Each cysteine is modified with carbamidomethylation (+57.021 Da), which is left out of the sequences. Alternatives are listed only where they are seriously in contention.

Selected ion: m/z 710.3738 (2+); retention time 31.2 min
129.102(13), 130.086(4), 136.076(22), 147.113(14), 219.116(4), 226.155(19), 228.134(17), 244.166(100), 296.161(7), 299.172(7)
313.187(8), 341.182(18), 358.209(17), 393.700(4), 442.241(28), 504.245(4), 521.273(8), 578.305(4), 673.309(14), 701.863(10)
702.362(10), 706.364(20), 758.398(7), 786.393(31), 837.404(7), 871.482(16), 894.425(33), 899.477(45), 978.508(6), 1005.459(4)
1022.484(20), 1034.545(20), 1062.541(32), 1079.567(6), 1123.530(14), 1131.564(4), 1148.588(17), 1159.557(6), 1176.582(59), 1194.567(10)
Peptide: RGIDCALLYNPK
Posterior probability: 99%
Alternative assignments: none
Mods: only the fixed ones; Formula: C62H102N18O18S; Bond coverage: 7 of 11
Assigned peaks: 147.11 -> y1 +K | 244.17 -> y2 +P | 358.21 -> y3 +N | 521.27 -> y4 +Y | 978.51 -> y8 | 442.24 -> b4 | 673.31 -> b6 +CA | 786.39 -> b7 +L | 393.70 -> b7^2 | 899.48 -> b8 +L | 1062.54 -> b9 +Y | 1176.58 -> b10 +N | 129.10 -> y1-H2O | 130.09 -> y1-NH3 | 226.16 -> y2-H2O | 341.18 -> y3-NH3 | 504.25 -> y4-NH3 | 1159.56 -> b10-NH3 | 758.40 -> a7 | 871.48 -> a8 | 1034.55 -> a9 | 1148.59 -> a10 | 701.86 -> prec-NH3^2 | 136.08 -> immonium Y | 702.36 -> prec-NH3^2 isotope
Likely interfering peptide: INATQGMGAFNAAR (2+, m/z 711.35): 228.13 -> b2 | 299.17 -> b3 | 578.31 -> y5 | 706.36 -> y7 | 837.40 -> y8 | 894.43 -> y9 | 1022.48 -> y10 | 1123.53 -> y11 | 1194.57 -> y12

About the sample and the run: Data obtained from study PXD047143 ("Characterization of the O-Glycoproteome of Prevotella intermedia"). Sampled organism(s): Prevotella intermedia ATCC 25611 = DSM 20706. Sample conditions: strain: ATCC 25611. Protein cleavage by trypsin. Measurements were performed with Orbitrap Fusion Lumos as the instrument.